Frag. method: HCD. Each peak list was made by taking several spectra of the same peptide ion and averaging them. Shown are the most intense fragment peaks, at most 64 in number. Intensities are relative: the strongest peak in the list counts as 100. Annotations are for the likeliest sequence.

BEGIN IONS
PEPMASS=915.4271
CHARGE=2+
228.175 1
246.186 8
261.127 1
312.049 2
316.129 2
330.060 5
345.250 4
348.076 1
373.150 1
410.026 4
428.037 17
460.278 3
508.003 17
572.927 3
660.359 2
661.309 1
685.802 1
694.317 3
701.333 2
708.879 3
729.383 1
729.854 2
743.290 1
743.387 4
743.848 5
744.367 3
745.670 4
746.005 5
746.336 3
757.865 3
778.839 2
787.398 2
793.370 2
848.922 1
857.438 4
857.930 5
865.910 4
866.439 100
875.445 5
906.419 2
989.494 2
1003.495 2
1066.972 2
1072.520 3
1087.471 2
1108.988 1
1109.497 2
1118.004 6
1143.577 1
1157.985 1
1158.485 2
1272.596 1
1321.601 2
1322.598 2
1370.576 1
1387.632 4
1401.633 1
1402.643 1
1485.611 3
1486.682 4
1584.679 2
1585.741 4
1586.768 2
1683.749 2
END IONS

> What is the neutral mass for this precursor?
Computed: 1828.840 Da. Method: (m/z − 1.00728) × 2.

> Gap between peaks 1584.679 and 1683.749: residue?
A gap of 99.070 fits valine (V), residue mass 99.068.

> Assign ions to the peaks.
246.186 y2+, 345.250 y3+, 460.278 y4+, 660.359 y6+, 1087.471 y9+, 757.865 y13++, 316.129 b2+, 373.150 b3+, 743.387 b6+, 1003.495 b8+, 1370.576 b11+, 685.802 b11++, 1485.611 b12+, 1584.679 b13+, 1683.749 b14+, 228.175 y2-H2O+, 989.494 y9-H3PO4+, 708.879 y13-H3PO4++, 1072.520 b9-H3PO4+, 1143.577 b10-H3PO4+, 1272.596 b11-H3PO4+, 1387.632 b12-H3PO4+, 694.317 b12-H3PO4++, 1486.682 b13-H3PO4+, 743.848 b13-H3PO4++, 1585.741 b14-H3PO4+, 866.439 prec-H3PO4++, 906.419 prec-H2O++, 261.127 internal PY, 1586.768 b14-H3PO4+ isotope

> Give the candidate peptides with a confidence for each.
WEGITRPYS[Phospho]AEDVVK - confident

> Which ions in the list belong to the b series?
b2, b3, b6, b8, b11, b12, b13 and b14.

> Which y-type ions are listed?
y2, y3, y4, y6, y9 and y13.